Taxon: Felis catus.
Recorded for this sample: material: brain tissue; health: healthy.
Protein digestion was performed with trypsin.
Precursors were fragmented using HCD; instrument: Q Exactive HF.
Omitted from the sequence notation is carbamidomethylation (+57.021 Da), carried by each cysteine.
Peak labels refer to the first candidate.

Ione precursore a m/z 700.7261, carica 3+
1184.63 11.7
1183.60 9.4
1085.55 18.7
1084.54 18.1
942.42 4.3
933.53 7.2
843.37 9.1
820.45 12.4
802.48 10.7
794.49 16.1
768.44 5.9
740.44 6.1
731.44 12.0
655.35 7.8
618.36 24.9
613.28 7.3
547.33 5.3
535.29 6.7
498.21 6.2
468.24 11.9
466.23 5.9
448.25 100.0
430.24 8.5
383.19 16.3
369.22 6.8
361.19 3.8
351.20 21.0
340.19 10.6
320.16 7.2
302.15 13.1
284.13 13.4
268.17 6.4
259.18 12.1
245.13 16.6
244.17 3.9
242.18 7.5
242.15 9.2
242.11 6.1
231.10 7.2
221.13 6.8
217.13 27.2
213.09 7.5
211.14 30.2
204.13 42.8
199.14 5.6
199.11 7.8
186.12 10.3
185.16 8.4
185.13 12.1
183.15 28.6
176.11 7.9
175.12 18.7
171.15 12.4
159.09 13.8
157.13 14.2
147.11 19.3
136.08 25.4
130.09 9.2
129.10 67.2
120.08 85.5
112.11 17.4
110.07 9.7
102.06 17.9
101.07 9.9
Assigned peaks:
y_1 +K	147.11
y_2 +G	204.13
y_3 +F	351.20
y_3++	176.11
y_4 +P	448.25
y_6 +GL	618.36
y_7 +L	731.44
b_2 +KI	242.18
y_1-H2O	129.10
y_1-NH3	130.09
y_2-H2O	186.12
y_4-H2O	430.24
internal GLP	268.17
internal PFG	302.15
imm. E	102.06
imm. F	120.08
Best match: KIPSDVTEAEVISLGLPFGK
Conf.: 90%
Calculated monoisotopic mass: 2099.1514 Da | Precursor mass error: +2.4 ppm | Intensity explained: 45% | Bond coverage: 7 of 19 | Protein: RRM domain-containing protein (PTBP3, A0ABI7WFX2) | Position in protein: 63-82 | Taxon: Felis catus